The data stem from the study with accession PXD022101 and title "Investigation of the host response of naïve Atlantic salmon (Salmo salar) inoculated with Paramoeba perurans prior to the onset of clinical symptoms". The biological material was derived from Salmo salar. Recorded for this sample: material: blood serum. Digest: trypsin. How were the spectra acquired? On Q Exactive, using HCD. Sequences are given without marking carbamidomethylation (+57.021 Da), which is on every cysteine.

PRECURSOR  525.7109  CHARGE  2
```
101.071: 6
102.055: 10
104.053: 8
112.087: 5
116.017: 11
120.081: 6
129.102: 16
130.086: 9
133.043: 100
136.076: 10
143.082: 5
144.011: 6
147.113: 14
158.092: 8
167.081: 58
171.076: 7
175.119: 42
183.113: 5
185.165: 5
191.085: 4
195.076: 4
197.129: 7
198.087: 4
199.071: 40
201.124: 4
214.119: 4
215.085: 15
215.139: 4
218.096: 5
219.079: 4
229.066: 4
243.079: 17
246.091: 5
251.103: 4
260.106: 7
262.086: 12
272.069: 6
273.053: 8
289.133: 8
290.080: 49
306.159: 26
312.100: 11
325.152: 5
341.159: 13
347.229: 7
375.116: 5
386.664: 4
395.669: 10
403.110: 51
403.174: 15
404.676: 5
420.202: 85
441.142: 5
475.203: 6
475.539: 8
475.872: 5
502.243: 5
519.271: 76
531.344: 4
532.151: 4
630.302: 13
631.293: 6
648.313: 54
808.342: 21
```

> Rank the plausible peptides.
[Gln->pyro-Glu]-QMCEVNMR
Confidence in the match: 0.99

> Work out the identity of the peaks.
101.071 = immonium Q | 102.055 = immonium E | 104.053 = immonium M | 112.087 = immonium R-NH3 | 133.043 = immonium C(cam) | 158.092 = y1-NH3 | 175.119 = y1 | 214.119 = internal VN | 215.085 = a2 | 218.096 = internal NM-CO | 243.079 = b2 | 246.091 = internal NM | 262.086 = internal CE-CO | 272.069 = internal CE-H2O | 289.133 = y2-NH3 | 290.080 = internal CE | 306.159 = y2 | 375.116 = a3 | 395.669 = y6-H2O^2 | 403.110 = b3 | 403.174 = y3-NH3 | 404.676 = y6^2 | 420.202 = y3 | 502.243 = y4-NH3 | 519.271 = y4 | 532.151 = b4 | 630.302 = y5-H2O | 648.313 = y5 | 808.342 = y6

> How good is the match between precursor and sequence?
We calculate m/z 525.7119, so the error is -1.9 ppm.

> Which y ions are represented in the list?
y1, y2, y3, y4, y5 and y6.